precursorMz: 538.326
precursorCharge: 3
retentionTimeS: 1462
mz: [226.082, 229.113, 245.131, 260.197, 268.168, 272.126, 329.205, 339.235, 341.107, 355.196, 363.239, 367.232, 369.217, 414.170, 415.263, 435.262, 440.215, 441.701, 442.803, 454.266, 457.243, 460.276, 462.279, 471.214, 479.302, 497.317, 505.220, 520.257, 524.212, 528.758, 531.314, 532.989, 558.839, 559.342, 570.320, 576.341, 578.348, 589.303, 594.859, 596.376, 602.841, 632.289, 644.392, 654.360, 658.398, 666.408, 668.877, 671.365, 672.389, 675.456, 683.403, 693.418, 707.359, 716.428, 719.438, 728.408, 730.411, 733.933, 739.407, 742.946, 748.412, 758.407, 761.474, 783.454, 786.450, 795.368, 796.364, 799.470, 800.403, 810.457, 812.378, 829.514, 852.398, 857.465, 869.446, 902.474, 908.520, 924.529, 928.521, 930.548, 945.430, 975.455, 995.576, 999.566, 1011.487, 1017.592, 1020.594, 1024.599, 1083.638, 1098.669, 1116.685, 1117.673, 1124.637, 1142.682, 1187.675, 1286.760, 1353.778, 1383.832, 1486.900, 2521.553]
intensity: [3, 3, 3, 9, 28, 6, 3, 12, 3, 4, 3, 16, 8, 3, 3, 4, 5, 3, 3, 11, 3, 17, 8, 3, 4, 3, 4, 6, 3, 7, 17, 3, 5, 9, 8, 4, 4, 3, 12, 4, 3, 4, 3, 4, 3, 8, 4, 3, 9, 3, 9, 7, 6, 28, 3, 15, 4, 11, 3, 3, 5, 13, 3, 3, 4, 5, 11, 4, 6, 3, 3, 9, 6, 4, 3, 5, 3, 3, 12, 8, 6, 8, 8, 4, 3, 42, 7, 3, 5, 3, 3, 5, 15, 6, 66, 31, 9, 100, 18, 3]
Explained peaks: 260.197 y2; 460.276 y4; 531.314 y5; 716.428 y6; 829.514 y7; 415.263 y7(2+); 930.548 y8; 1017.592 y9; 558.839 y10(2+); 1286.760 y12; 1383.832 y13; 742.946 y14(2+); 497.317 b5; 596.376 b6; 683.403 b7; 1353.778 b13; 733.933 b14(2+); 999.566 y9-18; 1098.669 y10-18; 479.302 b5-18; 668.877 b13-17(2+); 268.168 int. PVA; 272.126 int. AAE; 367.232 int. PVAV; 454.266 int. PVAVS; 457.243 int. K(cam)AAE
Possible identities:
1. KTPVAVSTIK(cam)AAEIK, probability 0.90
Formula: C72H129N19O22 | Calculated monoisotopic mass: 1611.9560 Da | Share of listed intensity explained: 46% | Measured neutral mass: 1611.956 Da | Order not shown by the fragments: V4-A5, A12-E13

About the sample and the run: The sample derives from Flavobacterium johnsoniae. The digest was prepared with trypsin. The experiment used timsTOF Pro as its mass spectrometer.